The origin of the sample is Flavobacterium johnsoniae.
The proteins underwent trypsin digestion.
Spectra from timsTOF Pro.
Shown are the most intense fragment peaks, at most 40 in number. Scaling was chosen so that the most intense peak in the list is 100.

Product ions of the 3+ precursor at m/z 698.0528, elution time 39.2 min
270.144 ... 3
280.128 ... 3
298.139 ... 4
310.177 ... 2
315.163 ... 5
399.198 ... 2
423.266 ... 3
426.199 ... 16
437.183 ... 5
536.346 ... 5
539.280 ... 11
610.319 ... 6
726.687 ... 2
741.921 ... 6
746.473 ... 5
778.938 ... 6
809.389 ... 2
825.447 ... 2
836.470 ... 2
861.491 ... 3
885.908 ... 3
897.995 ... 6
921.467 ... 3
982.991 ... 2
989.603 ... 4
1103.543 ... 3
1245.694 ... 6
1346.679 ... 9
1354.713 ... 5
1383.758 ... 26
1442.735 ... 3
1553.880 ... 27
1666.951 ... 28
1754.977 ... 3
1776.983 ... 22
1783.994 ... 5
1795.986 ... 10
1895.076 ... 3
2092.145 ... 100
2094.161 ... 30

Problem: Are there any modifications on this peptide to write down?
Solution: Yes - cyclisation to pyroglutamate on the N-terminus.

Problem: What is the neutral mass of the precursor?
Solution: The m/z less the proton mass (1.00728), all multiplied by 3, is 2091.137 Da.

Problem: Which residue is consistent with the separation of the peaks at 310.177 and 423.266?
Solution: Measured gap 113.089 versus residue mass 113.084: a match to leucine or isoleucine (L/I).

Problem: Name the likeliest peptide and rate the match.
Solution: [-17.0265]-QSVQLAVHEQKDPLLIYK
Confidence: secure

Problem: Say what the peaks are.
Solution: 2092.145 = p, 1666.951 = y(14), 1553.880 = y(13), 1383.758 = y(11), 1776.983 = y(15)-H2O, 426.199 = b(4), 539.280 = b(5), 1346.679 = b(12), 610.319 = b(6), 897.995 = y(15)^2, 741.921 = y(12)^2, 746.473 = y(6), 536.346 = y(4), 298.139 = b(3), 989.603 = y(8), 423.266 = y(3), 270.144 = a(3), 861.491 = y(7), 280.128 = b(3)-H2O, 1103.543 = b(10), 310.177 = y(2)

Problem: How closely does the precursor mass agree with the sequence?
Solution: The calculated m/z comes out at 698.0528, for an error of +0.1 ppm.

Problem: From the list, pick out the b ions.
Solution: b3, b4, b5, b6, b10 and b12.